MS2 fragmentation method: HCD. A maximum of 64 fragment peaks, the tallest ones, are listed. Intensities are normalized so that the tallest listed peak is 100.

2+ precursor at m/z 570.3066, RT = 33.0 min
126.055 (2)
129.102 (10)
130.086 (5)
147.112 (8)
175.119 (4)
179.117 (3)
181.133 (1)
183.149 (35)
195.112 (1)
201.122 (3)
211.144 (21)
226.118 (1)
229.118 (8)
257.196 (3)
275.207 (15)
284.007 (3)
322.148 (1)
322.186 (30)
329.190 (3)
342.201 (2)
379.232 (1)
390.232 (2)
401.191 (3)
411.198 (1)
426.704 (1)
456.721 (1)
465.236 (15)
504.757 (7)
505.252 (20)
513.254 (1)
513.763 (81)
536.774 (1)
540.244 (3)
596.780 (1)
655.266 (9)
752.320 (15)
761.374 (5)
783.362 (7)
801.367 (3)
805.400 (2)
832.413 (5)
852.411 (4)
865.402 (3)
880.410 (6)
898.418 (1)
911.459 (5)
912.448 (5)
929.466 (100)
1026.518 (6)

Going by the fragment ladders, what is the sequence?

The precursor ion at m/z 570.3066 carries charge 2+, so its neutral mass is 1138.599 Da.

Here is the y series, read from the C-terminus and starting from water plus a proton (19.018):
y1 147.112: +128.094 = K
y2 275.207: +128.095 = K
y3 390.232: +115.025 = D
y? 761.374: +371.142 = an unresolved gap
y? 832.413: +71.039 = A
y? 929.466: +97.053 = P
y? 1026.518: +97.052 = P
Final y -> MH+: 113.09 = L/I

The b series goes from the N-terminus, and its starting value is a proton (1.007):
b2 211.144: +210.137 = a gap that fits L/I + P (order open)
b4 379.232: +168.088 = a gap that fits A + P (order open)
b? 865.402: +486.170 = an unresolved gap
What remains between the final b ion and the whole peptide (MH+, less water)? 256.19 = possibly K + K

So far the sequence reads LPPA[gap 371.142]DKK, with masses in place of the unread parts. Mass does not tell L from I, so L stands for either.

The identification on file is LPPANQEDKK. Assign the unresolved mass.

371.142: NQE, 371.144 by calculation
Total: 1138.598 Da calculated, 1138.599 Da from the precursor.

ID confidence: secure
Fragment matches:
ion	m/z
y1-H2O	129.102
y1-NH3	130.086
y1	147.112
a2	183.149
internal-PP	195.112
b2	211.144
y2-H2O	257.196
y2	275.207
b4	379.232
y3	390.232
internal-PANQ	411.198
y8-NH3++	456.721
y8++	465.236
y9-H2O++	504.757
y9-NH3++	505.252
y9++	513.763
internal-PANQED	655.266
y6	761.374
y7	832.413
b8	865.402
y8-H2O	911.459
y8-NH3	912.448
y8	929.466
y9	1026.518